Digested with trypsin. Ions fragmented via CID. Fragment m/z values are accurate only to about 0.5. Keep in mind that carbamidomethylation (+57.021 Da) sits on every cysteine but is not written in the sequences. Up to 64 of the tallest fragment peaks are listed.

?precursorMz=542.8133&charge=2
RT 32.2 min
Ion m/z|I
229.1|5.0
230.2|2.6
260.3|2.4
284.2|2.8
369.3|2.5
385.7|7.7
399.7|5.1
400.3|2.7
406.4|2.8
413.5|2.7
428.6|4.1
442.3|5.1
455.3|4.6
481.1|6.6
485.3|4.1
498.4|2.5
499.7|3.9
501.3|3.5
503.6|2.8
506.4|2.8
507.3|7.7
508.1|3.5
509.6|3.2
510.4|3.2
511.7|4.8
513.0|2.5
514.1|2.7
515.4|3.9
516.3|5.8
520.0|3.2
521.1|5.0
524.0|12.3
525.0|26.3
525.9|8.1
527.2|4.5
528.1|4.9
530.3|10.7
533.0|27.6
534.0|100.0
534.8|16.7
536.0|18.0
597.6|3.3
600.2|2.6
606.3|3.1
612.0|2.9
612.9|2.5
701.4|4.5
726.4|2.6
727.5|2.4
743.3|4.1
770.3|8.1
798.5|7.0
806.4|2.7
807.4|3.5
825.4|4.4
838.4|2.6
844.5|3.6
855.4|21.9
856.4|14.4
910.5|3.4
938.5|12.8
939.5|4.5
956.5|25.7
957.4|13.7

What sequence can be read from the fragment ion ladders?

The neutral mass calculated from the precursor m/z 542.8133 and charge 2+ is 1083.612 Da.

Take water plus a proton (19.018) as the start and read the y series from the C-terminus:
y2 260.3: +241.3 = tentatively K/Q + L/I, order unknown
y ion 701.4: +441.1 = a stretch of undetermined residues
y ion 798.5: +97.1 = P
y ion 855.4: +56.9 = G
y ion 956.5: +101.1 = T
Last y ion to whole peptide (MH+): 128.1 = K/Q

b series, read from the N-terminus, beginning at a proton (1.007):
b ion 825.4: +824.4 = a stretch of undetermined residues
b ion 938.5: +113.1 = L/I
Subtract the last b ion from the whole peptide (MH+, less water): 128.1 = K/Q

Result: (K/Q)TGP[gap 441.1]L(K/Q), incomplete where a mass is shown. L is written for L/I.

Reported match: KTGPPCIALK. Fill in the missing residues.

PC[+57.0215]IA accounts for the 441.1 gap (calc. 441.205).
The peptide's calculated mass is 1083.611 Da.

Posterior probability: 0.99
Peaks accounted for:
534.0 p-H2O^2
956.5 y9
855.4 y8
856.4 y8 M+1
957.4 y9 M+1
938.5 b9
798.5 y7
701.4 y6
825.4 b8
807.4 b8-H2O
910.5 a9
838.4 y8-NH3
260.3 y2